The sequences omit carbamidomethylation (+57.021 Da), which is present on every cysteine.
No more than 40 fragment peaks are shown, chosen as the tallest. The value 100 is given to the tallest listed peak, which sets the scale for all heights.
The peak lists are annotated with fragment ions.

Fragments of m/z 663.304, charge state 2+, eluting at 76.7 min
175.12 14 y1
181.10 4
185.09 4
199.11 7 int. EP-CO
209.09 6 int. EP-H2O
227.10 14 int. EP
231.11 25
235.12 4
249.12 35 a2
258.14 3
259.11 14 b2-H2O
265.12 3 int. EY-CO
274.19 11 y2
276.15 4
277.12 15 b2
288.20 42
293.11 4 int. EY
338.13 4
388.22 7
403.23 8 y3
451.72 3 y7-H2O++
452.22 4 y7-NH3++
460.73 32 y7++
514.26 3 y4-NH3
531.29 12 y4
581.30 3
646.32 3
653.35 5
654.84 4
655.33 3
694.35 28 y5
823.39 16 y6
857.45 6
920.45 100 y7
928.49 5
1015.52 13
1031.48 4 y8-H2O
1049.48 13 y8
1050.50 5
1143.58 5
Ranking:
- EFEPEYQEVR [high, 99%]
Modifications: none
Intensity explained: 70%
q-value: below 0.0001
Measured neutral mass: 1324.593 Da

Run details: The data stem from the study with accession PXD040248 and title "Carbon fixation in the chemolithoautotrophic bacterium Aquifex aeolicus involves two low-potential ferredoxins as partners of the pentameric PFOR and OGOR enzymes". Organism of origin: Aquifex aeolicus. Recorded for this sample: strain: VF5; material: cells; medium: SME mineral medium with thiosulfate under H2/CO2; time: late exponential phase; extract: total protein extract (5% SDS), S-Trap digestion. Digestion protease: trypsin. Which instrument and fragmentation? Q Exactive and HCD.